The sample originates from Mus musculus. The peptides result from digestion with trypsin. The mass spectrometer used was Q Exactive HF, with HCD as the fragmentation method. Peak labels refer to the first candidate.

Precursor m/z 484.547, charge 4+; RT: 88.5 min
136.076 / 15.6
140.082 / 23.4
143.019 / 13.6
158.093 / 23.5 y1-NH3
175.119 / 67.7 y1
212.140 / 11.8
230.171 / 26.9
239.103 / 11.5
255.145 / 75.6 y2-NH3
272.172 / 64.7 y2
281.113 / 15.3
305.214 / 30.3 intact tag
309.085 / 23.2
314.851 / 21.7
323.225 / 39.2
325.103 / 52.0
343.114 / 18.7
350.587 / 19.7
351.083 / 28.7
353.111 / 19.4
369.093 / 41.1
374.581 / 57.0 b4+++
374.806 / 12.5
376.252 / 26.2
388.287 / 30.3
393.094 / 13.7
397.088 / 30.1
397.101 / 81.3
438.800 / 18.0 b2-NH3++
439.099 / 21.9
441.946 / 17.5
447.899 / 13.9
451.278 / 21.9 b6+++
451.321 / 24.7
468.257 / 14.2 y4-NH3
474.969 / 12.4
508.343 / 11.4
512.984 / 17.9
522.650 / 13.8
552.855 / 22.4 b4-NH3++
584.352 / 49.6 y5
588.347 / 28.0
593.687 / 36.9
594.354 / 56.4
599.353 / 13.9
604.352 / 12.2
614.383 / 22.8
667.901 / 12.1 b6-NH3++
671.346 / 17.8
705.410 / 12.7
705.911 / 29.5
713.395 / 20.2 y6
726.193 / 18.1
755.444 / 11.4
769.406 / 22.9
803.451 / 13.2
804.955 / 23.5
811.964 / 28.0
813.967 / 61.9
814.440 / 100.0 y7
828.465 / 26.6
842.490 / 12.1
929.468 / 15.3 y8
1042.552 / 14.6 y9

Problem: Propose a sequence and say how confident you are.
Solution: (tmtpro)-RK(tmtpro)LDTEVNVPR, very strong, 99%

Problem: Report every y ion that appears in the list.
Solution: y1, y2, y5, y6, y7, y8 and y9.